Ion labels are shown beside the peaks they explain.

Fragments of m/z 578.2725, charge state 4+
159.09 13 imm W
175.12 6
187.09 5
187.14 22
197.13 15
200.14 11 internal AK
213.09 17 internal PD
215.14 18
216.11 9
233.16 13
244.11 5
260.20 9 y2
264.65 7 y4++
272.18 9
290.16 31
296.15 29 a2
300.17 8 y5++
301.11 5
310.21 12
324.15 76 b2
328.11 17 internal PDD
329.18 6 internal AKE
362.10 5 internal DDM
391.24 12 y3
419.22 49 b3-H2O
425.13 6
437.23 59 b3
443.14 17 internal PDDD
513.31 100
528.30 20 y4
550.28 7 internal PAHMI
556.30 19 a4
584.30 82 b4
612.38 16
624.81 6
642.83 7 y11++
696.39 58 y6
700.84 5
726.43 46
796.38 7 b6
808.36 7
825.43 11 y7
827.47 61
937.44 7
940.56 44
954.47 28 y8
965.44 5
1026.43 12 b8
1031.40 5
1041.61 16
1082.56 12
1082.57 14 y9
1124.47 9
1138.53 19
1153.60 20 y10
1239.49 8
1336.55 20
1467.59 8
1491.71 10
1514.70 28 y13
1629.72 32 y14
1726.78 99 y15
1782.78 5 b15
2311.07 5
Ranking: {"HWLFPDDDMAKEEPAHMIK": "secure"}
Chemical formula: C104H152N26O30S2; Precursor mass error: -0.0 ppm; Bonds covered: 15 of 18; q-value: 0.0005; Observed mass: 2309.061 Da; Stretches of unproven order: H1-W2, I18-K19

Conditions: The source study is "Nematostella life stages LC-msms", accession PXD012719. The sample originates from Nematostella vectensis. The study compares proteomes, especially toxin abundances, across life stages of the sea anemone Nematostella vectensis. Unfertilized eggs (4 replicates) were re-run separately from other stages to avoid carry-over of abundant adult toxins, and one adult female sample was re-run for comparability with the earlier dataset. Cleavage enzyme: trypsin. Instrument: Q Exactive. Note that fragments of known charge are reported as if singly charged.